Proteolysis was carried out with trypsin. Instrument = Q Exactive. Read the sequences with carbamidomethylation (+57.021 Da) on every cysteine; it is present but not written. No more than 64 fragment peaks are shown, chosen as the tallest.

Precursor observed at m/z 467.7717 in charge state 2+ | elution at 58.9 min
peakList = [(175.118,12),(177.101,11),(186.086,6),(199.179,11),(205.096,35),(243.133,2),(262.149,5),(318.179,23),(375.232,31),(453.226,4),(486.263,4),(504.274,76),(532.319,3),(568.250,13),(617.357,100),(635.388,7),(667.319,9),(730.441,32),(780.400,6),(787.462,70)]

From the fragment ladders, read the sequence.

Precursor neutral mass is 933.529 Da (m/z 467.7717, charge state 2+).

y series (read from the C-terminus; start 19.018, water plus a proton):
y1 175.118: +156.100 = R
y2 262.149: +87.031 = S
y3 375.232: +113.083 = L/I
y4 504.274: +129.042 = E
y5 617.357: +113.083 = L/I
y6 730.441: +113.084 = L/I
y7 787.462: +57.021 = G
MH+ - last y ion: 147.07 = F

b-ion series, N-terminus onward, starting at 1.007 (a proton):
b2 205.096: +204.089 = maybe F + G; order not shown
b3 318.179: +113.083 = L/I

Peptide: FGLLELSR | calculated mass: 933.528 Da. The masses do not tell L from I, so that choice is not read from the ladders.

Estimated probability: 0.99
Matched peaks: y(5) 617.357; y(4) 504.274; y(7) 787.462; b(2) 205.096; y(6) 730.441; y(3) 375.232; b(3) 318.179; y(1) 175.118; a(2) 177.101; y(2) 262.149; y(4)-H2O 486.263; internal-LE 243.133